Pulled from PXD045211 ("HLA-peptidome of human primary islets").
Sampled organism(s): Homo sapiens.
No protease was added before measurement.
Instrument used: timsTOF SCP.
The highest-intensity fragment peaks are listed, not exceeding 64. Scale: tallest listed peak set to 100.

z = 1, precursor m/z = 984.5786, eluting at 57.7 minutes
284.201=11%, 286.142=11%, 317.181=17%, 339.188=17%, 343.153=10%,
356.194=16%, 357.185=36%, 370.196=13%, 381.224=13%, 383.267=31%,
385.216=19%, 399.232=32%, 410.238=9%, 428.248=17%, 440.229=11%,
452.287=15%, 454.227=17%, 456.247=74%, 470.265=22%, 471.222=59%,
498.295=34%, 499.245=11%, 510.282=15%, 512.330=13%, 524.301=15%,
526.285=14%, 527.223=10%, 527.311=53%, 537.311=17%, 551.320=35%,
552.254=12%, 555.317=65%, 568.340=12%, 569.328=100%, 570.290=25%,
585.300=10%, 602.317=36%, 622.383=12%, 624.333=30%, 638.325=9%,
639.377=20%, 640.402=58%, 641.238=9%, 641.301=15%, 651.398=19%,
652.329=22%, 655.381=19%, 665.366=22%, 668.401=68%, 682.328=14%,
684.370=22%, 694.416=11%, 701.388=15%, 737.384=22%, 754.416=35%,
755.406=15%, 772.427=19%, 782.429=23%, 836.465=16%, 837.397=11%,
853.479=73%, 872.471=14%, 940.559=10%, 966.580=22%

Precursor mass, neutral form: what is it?
983.571 Da, from (m/z − 1.00728) × 1.

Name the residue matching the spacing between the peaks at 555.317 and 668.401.
Difference 113.084, in line with leucine or isoleucine (L/I) (residue mass 113.084).

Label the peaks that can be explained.
y3 = 317.181 | y6 = 602.317 | y7 = 701.388 | y8 = 772.427 | b3 = 284.201 | b4 = 383.267 | b5 = 498.295 | b6 = 555.317 | b7 = 668.401 | b9 = 853.479 | y5-NH3 = 470.265 | y6-NH3 = 585.300 | y7-NH3 = 684.370 | y8-H2O = 754.416 | y8-NH3 = 755.406 | b6-H2O = 537.311 | b9-NH3 = 836.465 | a7 = 640.402 | precursor-H2O = 966.580 | int AVD = 286.142 | int GINA = 356.194 | int VAVD = 385.216

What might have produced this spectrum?
  LVAVDGINAL (prob. 0.99)